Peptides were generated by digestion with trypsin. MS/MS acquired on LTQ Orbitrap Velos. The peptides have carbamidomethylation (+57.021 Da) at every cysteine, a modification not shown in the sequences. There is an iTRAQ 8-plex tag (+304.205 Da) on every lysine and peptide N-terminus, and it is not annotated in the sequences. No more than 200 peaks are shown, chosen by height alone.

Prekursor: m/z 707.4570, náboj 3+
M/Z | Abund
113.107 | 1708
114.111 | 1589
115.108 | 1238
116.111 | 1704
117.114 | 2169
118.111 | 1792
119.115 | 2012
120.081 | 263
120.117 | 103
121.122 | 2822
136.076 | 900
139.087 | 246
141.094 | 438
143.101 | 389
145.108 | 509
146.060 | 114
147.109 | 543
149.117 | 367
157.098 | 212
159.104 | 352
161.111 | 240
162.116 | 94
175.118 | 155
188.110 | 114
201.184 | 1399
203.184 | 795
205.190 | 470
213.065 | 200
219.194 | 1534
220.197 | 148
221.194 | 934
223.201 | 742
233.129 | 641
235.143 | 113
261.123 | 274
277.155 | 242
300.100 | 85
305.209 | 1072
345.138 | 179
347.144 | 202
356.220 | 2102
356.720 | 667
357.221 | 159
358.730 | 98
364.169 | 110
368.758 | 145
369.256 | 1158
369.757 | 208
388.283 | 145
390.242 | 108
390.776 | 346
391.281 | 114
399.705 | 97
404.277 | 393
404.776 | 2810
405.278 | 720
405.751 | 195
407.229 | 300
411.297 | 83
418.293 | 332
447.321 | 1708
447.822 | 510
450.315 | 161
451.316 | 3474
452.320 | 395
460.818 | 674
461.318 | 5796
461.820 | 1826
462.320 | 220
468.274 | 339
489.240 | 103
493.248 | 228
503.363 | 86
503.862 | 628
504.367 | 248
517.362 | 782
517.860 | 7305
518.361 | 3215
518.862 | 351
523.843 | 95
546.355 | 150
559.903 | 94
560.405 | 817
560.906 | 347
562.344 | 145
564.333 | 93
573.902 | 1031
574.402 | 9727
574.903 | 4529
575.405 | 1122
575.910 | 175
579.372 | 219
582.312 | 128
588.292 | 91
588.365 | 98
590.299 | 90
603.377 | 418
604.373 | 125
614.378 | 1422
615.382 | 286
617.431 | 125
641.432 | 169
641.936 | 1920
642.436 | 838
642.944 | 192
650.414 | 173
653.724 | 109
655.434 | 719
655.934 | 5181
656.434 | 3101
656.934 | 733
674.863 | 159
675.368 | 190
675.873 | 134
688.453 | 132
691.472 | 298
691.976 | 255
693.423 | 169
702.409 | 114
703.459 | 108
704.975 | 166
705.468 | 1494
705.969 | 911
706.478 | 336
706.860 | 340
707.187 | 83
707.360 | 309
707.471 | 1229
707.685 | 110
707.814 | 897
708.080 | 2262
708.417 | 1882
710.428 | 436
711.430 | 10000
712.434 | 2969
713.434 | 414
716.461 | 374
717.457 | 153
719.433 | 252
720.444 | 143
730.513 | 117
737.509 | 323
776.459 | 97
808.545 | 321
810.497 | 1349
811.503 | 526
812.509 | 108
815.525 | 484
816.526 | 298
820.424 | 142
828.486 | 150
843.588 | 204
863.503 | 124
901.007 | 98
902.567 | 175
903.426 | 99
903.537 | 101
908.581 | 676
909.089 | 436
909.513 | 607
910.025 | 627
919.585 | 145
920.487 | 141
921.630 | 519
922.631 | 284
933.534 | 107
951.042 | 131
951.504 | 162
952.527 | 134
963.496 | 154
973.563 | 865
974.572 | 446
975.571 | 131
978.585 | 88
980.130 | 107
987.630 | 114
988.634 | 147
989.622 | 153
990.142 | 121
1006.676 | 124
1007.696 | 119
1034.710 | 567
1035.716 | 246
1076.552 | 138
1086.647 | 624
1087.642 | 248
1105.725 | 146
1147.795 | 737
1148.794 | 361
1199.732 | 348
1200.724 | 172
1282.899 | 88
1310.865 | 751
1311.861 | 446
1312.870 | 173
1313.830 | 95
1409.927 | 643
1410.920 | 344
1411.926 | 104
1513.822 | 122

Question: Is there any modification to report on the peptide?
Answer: No, there is none to report.

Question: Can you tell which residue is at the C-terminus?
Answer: K, that is, lysine.

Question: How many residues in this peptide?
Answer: Number of residues: 10.

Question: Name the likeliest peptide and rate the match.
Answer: KAIILYVPYK
Match confidence: 0.99

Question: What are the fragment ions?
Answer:
m/z 113.11: tag reporter
m/z 114.11: tag reporter
m/z 115.11: tag reporter
m/z 116.11: tag reporter
m/z 117.11: tag reporter
m/z 118.11: tag reporter
m/z 119.12: tag reporter
m/z 120.12: tag reporter
m/z 121.12: tag reporter
m/z 136.08: imm. Y
m/z 233.13: internal PY-CO
m/z 261.12: internal PY
m/z 277.16: internal LY
m/z 305.21: cleaved tag
m/z 356.22: y3 2+
m/z 356.72: y3 2+ isotope
m/z 357.22: y3 2+ 2nd isotope
m/z 369.26: b1 2+
m/z 369.76: b1 2+ isotope
m/z 404.78: b2 2+
m/z 405.28: b2 2+ isotope
m/z 405.75: y4 2+
m/z 411.30: internal AIIL
m/z 451.32: y1
m/z 452.32: y1 isotope
m/z 461.32: b3 2+
m/z 461.82: b3 2+ isotope
m/z 462.32: b3 2+ 2nd isotope
m/z 517.86: b4 2+
m/z 518.36: b4 2+ isotope
m/z 518.86: b4 2+ 2nd isotope
m/z 574.40: b5 2+
m/z 574.90: b5 2+ isotope
m/z 575.41: b5 2+ 2nd isotope
m/z 575.91: b5 2+ 3rd isotope
m/z 614.38: y2
m/z 615.38: y2 isotope
m/z 655.93: b6 2+
m/z 656.43: b6 2+ isotope
m/z 656.93: b6 2+ 2nd isotope
m/z 693.42: y3-H2O
m/z 705.47: b7 2+
m/z 705.97: b7 2+ isotope
m/z 711.43: y3
m/z 712.43: y3 isotope
m/z 713.43: y3 2nd isotope
m/z 737.51: b1
m/z 808.55: b2
m/z 810.50: y4
m/z 811.50: y4 isotope
m/z 812.51: y4 2nd isotope
m/z 921.63: b3
m/z 922.63: b3 isotope
m/z 973.56: y5
m/z 974.57: y5 isotope
m/z 975.57: y5 2nd isotope
m/z 1034.71: b4
m/z 1035.72: b4 isotope
m/z 1086.65: y6
m/z 1087.64: y6 isotope
m/z 1147.80: b5
m/z 1148.79: b5 isotope
m/z 1199.73: y7
m/z 1310.87: b6
m/z 1311.86: b6 isotope
m/z 1312.87: b6 2nd isotope
m/z 1409.93: b7
m/z 1410.92: b7 isotope
m/z 1411.93: b7 2nd isotope

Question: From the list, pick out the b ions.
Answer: b1, b2, b3, b4, b5, b6 and b7.

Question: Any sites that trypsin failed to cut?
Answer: The sequence shows 1: after K1.